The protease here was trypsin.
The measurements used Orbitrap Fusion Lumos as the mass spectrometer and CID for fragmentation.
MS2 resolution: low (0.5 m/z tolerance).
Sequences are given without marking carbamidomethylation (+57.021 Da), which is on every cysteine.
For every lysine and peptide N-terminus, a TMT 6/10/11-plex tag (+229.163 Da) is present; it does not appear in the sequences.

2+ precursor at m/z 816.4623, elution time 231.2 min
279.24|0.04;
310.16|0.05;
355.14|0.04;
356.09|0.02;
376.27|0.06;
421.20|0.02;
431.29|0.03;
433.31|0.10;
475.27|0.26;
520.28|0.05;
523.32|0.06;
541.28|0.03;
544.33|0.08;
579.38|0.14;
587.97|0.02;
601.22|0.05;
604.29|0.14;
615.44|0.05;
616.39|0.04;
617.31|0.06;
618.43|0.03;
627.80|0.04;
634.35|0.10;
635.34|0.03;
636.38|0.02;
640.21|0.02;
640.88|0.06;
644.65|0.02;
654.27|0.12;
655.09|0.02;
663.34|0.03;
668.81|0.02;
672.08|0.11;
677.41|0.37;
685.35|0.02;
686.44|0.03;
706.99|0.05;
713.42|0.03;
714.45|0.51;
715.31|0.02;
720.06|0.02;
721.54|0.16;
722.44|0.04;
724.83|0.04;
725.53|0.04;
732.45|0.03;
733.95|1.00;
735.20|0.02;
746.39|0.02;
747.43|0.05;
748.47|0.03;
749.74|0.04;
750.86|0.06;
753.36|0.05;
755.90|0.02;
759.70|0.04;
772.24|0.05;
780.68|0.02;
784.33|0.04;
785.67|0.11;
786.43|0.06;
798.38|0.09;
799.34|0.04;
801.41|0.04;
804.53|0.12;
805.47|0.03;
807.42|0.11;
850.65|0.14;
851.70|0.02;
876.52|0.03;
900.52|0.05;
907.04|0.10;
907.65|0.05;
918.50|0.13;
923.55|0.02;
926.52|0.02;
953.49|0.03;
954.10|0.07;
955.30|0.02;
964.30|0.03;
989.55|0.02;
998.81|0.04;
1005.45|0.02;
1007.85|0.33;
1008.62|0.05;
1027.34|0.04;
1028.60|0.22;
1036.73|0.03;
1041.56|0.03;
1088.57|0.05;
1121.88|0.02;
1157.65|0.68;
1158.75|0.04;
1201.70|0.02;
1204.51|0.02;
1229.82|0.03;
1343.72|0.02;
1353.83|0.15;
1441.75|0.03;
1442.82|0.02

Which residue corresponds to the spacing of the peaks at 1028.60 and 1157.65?
That is a gap of 129.05, so it matches glutamate (E) (residue mass 129.04).

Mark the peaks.
279.24: y2
431.29: b2
475.27: y4
544.33: b3
604.29: y5
686.44: a5
714.45: b5
732.45: y6
801.41: y7-H2O
807.42: precursor-H2O++
918.50: y8
1028.60: b8
1088.57: y10
1157.65: b9
1158.75: b9 isotope
1201.70: y11
1353.83: b11

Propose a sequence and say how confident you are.
SNIGIVSQEPVLF - 99%

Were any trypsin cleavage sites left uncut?
No missed cleavages.

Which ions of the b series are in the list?
b2, b3, b5, b8, b9 and b11.